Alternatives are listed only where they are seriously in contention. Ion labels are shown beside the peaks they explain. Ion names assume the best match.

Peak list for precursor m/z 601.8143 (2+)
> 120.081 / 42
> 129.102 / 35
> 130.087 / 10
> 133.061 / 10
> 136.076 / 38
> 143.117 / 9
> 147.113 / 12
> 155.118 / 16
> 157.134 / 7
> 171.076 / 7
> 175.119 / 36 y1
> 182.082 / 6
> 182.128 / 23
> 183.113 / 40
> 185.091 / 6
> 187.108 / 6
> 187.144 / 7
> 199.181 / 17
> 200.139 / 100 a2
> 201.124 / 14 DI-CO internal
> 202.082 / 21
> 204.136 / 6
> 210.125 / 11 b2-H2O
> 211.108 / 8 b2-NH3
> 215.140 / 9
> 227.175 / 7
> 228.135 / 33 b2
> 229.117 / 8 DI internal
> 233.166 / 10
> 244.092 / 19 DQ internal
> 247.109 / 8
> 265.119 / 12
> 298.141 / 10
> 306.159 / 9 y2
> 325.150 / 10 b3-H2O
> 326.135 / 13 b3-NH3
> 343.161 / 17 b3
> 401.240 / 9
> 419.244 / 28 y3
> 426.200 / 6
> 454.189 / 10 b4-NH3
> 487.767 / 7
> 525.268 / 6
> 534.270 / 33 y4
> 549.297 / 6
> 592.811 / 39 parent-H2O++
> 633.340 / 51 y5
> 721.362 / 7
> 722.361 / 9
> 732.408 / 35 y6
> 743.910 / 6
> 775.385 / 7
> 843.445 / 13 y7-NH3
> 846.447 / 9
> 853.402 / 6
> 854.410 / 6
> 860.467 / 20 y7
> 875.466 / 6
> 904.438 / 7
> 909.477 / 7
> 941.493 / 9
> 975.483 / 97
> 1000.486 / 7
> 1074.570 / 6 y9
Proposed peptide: QVDQVVDIMR (confidence 99%)
Elemental formula: C50H87N15O17S | Monoisotopic mass: 1201.6125 Da | Error: +1.3 ppm | Bond coverage: 9 of 9 | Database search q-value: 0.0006 | Residues the ladder does not order: none

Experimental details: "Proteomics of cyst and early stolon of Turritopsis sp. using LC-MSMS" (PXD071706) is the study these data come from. Recorded for this sample: organism: Turritopsis sp; material: cyst; treatment: mechanical injury. The peptides result from digestion with trypsin. How were the spectra acquired? On LTQ Orbitrap, using HCD.